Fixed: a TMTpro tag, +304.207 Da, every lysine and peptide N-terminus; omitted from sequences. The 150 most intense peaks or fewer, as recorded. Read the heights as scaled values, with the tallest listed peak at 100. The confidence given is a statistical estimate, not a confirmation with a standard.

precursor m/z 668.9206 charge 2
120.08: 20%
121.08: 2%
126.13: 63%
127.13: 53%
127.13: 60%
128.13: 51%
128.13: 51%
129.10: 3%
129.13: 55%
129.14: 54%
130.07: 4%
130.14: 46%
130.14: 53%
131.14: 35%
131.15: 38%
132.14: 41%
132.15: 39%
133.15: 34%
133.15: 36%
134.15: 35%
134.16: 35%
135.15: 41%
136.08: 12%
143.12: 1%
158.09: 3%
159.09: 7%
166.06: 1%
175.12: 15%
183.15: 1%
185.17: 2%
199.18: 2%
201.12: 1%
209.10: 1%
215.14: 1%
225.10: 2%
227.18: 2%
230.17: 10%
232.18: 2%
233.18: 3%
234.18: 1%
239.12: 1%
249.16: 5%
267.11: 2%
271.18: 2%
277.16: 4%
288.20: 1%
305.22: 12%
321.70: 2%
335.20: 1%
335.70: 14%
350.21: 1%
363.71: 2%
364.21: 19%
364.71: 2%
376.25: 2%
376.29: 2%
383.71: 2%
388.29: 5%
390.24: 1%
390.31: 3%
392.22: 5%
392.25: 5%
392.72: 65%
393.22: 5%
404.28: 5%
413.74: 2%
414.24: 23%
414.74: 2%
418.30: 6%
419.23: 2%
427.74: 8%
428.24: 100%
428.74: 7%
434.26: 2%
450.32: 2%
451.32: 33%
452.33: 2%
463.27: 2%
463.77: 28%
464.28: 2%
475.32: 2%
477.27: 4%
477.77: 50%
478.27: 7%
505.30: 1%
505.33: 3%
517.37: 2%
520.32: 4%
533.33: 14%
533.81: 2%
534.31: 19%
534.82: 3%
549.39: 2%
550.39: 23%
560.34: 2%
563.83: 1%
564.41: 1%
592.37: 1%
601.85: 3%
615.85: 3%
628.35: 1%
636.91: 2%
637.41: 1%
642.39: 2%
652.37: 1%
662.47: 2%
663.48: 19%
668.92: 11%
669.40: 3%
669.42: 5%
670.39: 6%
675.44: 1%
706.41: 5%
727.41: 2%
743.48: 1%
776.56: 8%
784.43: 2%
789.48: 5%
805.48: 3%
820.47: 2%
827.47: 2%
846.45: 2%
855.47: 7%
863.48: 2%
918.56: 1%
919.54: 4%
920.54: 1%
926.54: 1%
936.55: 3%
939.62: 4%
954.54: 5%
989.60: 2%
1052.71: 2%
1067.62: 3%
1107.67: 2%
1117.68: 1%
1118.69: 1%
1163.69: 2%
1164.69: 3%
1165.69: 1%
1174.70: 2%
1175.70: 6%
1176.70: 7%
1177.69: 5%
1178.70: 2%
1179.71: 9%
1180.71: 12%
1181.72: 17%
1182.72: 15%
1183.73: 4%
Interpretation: IVTGNFILR (prob. 0.90)
Molecular formula: C56[13C]7H106N14[15N]2O15
Calculated monoisotopic mass: 1335.8199 Da
Matched intensity: 55%
Bonds covered: 7 of 8
Source protein: F-box only protein 22 (Fbxo22, Q78JE5)
Location: 367-375
Protein's organism: Mus musculus
Residues whose order the peaks leave open: T3-G4
Ion assignments: 120.08 immonium F, 121.08 immonium F isotope, 126.13 reporter, 127.13 reporter, 127.13 reporter, 128.13 reporter, 128.13 reporter, 129.13 reporter, 129.14 reporter, 130.14 reporter, 130.14 reporter, 131.14 reporter, 131.15 reporter, 132.14 reporter, 132.15 reporter, 133.15 reporter, 133.15 reporter, 134.15 reporter, 134.16 reporter, 135.15 reporter, 158.09 y1-NH3, 175.12 y1, 271.18 y2-NH3, 288.20 y2, 305.22 cleaved tag, 390.31 a1, 418.30 b1, 517.37 b2, 668.92 prec(2+), 669.42 prec(2+) isotope, 675.44 b4, 789.48 b5, 820.47 y7, 919.54 y8, 920.54 y8 isotope, 936.55 b6

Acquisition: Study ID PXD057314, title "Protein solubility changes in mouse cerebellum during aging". Sample from Mus musculus. The study examines how protein solubility in mouse cerebellum changes with age, profiling soluble and insoluble (insolubilome) tissue fractions. Samples were pooled in one 18-plex TMT set, and each run is one basic pH reverse phase fraction of that pooled mix. Sample details: run type: fraction series; material: cerebellum; fraction: 30. Proteins were subjected to digestion with trypsin. Measured on Orbitrap Exploris 480 (HCD).